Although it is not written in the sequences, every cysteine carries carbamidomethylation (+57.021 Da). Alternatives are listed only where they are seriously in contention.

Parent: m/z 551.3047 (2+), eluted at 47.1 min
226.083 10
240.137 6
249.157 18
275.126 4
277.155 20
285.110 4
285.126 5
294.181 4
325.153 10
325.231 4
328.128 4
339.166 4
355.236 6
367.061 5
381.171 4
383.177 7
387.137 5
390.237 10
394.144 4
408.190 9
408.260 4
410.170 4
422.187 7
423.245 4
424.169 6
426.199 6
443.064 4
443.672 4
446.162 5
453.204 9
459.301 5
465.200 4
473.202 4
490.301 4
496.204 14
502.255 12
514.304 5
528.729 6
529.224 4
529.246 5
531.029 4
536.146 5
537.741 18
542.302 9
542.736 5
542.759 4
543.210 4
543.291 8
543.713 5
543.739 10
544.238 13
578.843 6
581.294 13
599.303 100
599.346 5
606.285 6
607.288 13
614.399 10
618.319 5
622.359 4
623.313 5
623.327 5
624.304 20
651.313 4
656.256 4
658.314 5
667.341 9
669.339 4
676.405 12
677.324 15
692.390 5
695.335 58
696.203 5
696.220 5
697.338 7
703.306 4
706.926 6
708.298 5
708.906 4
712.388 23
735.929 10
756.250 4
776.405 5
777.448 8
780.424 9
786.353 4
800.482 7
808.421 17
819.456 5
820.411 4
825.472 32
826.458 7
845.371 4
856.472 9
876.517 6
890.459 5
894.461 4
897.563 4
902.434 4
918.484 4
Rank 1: QD(-h2o)VTPTAIFK
Match probability: 85%
Next best: none in contention
Formula: C51H80N12O15
Calculated monoisotopic mass: 1100.5866 Da
Explained intensity: 28%
Backbone bonds with an ion: 6 of 9
Neutral mass: 1100.595 Da
Fragment matches: 226.083 -> b2, 277.155 -> y2-NH3, 294.181 -> y2, 325.153 -> b3, 390.237 -> y3-NH3, 408.190 -> b4-H2O, 426.199 -> b4, 542.302 -> parent-H2O^2, 606.285 -> b6-H2O, 624.304 -> b6, 667.341 -> a7, 676.405 -> y6, 677.324 -> b7-H2O, 695.335 -> b7, 777.448 -> y7, 780.424 -> a8, 808.421 -> b8, 876.517 -> y8

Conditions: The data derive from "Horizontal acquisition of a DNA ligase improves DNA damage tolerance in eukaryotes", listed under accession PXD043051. Sample origin: Adineta vaga. Digest: trypsin. Spectra were acquired on timsTOF Pro.